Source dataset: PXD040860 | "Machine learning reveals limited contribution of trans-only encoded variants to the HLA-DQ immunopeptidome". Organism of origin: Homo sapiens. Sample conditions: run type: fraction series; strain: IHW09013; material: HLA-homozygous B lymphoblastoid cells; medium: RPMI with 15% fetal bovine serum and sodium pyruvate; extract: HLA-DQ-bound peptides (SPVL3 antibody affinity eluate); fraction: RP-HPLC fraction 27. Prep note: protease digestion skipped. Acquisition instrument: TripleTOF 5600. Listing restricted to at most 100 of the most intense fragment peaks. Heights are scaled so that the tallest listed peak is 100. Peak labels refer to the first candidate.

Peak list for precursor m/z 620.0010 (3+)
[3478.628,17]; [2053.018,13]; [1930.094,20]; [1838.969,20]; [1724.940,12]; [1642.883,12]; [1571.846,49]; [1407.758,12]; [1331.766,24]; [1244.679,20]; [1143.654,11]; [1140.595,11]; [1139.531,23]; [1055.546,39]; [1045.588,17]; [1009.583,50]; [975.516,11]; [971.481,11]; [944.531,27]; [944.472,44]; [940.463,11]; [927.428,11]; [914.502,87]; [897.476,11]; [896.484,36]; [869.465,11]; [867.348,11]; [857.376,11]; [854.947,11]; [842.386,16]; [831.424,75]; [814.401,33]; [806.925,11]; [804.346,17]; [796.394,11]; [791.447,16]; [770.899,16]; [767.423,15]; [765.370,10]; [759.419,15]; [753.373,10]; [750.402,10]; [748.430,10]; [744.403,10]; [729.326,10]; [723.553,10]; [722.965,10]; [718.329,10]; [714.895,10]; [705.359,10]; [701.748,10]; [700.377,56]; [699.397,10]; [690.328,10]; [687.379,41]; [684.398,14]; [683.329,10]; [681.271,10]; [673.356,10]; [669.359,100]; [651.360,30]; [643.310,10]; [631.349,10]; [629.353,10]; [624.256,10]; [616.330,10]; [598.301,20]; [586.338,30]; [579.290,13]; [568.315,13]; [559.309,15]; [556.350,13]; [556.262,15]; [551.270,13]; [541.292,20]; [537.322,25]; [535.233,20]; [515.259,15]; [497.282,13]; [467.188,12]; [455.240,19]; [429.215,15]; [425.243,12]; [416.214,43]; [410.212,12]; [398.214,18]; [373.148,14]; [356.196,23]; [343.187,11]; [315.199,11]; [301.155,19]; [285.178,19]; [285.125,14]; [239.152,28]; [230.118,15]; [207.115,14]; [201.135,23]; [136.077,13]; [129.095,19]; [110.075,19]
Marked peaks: 586.34 = y5 | 700.38 = y6 +N | 831.42 = y7 +M | 416.21 = y7²⁺ | 944.53 = y8 +I | 559.31 = b5 | 616.33 = b6 +G | 687.38 = b7 +A | 914.50 = b9 +VQ | 814.40 = y7-NH3 | 1055.55 = y9-NH3 | 748.43 = y14-H2O²⁺ | 429.22 = b4-NH3 | 541.29 = b5-H2O | 669.36 = b7-H2O | 896.48 = b9-H2O | 897.48 = b9-NH3 | 1009.58 = b10-H2O | 1140.60 = b11-H2O | 1571.85 = b15-H2O | 854.95 = b16-H2O²⁺ | 356.20 = internal GAVQ | 455.24 = internal GLFH
Top candidate: ESKTLGAVQIMNGLFHI
Confidence in the match: 0.99
Elemental formula: C83H136N22O24S | Cleavages seen: 7 of 16 | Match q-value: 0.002 | Source protein: B-lymphocyte antigen CD20 (MS4A1, P11836) | Location: 48-64 | Taxon: Homo sapiens | Measured neutral mass: 1856.981 Da